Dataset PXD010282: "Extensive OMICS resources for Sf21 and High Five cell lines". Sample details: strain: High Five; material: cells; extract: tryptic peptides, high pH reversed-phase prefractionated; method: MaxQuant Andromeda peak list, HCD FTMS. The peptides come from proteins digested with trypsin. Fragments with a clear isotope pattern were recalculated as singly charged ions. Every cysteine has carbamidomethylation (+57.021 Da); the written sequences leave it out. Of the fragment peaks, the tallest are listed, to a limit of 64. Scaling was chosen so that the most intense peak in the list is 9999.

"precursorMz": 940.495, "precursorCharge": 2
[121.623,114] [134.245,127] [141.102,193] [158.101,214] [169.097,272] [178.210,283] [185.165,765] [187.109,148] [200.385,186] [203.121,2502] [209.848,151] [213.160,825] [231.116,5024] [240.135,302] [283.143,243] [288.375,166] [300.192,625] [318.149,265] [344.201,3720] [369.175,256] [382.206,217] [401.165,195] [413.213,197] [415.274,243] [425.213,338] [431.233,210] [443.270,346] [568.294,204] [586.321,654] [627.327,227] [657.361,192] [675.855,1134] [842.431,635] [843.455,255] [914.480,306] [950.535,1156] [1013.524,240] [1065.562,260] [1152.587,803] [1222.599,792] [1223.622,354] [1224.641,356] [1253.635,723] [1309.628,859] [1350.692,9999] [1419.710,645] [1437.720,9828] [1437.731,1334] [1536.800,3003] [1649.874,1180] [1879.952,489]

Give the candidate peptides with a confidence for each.
MVLVSPTSDEYELLRK [confident]

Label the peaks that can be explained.
950.535 → y7
1065.562 → y8
1152.587 → y9
1253.635 → y10
627.327 → y10++
1350.692 → y11
675.855 → y11++
1437.720 → y12
1536.800 → y13
1649.874 → y14
231.116 → b2
344.201 → b3
443.270 → b4
568.294 → y9-NH3++
1419.710 → y12-H2O
203.121 → a2
415.274 → a4
169.097 → VS-H2O internal
185.165 → VL-CO internal
187.109 → VS internal
213.160 → VL internal
300.192 → LVS internal
401.165 → PTSD internal

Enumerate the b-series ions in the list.
b2, b3 and b4.

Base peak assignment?
m/z 1350.692 is due to y11, that is, the last 11 residues (PTSDEYELLRK), charge 1+.